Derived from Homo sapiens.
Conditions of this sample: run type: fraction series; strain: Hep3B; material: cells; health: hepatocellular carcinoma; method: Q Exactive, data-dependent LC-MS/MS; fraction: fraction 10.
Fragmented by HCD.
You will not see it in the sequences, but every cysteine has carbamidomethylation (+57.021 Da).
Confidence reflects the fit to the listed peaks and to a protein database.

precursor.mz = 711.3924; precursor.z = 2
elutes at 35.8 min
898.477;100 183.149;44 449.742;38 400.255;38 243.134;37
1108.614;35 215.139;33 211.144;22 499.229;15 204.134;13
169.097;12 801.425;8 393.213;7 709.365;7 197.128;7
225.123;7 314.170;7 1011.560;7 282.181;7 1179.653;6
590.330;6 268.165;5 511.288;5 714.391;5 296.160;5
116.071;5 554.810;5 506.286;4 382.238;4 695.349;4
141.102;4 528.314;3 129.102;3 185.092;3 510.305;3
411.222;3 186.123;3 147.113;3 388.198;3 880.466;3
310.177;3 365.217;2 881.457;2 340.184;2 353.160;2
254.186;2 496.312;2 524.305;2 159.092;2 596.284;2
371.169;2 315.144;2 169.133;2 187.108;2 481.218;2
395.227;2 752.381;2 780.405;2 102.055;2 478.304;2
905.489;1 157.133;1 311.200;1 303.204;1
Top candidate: ELAPLPSWQPVGK [0.99]
Mods: none | Elemental formula: C67H104N16O18 | Error: -0.8 ppm | Explained intensity: 93% | Bond coverage: 11 of 12 | From protein: Intercellular adhesion molecule 1 (ICAM1, P05362) | Protein positions: 117-129 | Neutral mass: 1420.770 Da | Order not fixed by the main ion series: E1-L2
Peak identities:
898.477;100(y8+) 183.149;44(int(PL-CO)) 449.742;38(y8++) 400.255;38(y4+) 243.134;37(b2+)
1108.614;35(y10+) 215.139;33(a2+) 211.144;22(int(PL)) 499.229;15(int(PSWQ)) 204.134;13(y2+)
169.097;12(int(AP)) 801.425;8(y7+) 393.213;7(b4-H2O+) 709.365;7(int(PLPSWQ)) 197.128;7(int(PV))
225.123;7(b2-H2O+) 314.170;7(b3+) 1011.560;7(y9+) 282.181;7(int(LAP)) 1179.653;6(y11+)
590.330;6(y11++) 268.165;5(?) 511.288;5(y5-NH3+) 714.391;5(y6+) 296.160;5(b3-H2O+)
116.071;5(?) 554.810;5(y10++) 506.286;4(y9++) 382.238;4(?) 695.349;4(int(PSWQPV))
141.102;4(int(AP-CO)) 528.314;3(y5+) 129.102;3(y1-H2O+) 185.092;3(int(PS)) 510.305;3(?)
411.222;3(b4+) 186.123;3(y2-H2O+) 147.113;3(y1+) 388.198;3(?) 880.466;3(y8-H2O+)
310.177;3(?) 365.217;2(?) 881.457;2(y8-NH3+) 340.184;2(?) 353.160;2(int(PSW-H2O))
254.186;2(?) 496.312;2(a5+) 524.305;2(b5+) 159.092;2(imm. W) 596.284;2(int(PSWQP))
371.169;2(int(PSW)) 315.144;2(int(WQ)) 169.133;2(int(PV-CO)) 187.108;2(y2-NH3+) 481.218;2(?)
395.227;2(int(PLPS)) 752.381;2(?) 780.405;2(?) 102.055;2(a1+) 478.304;2(?)
905.489;1(?) 157.133;1(?) 311.200;1(?) 303.204;1(y3+)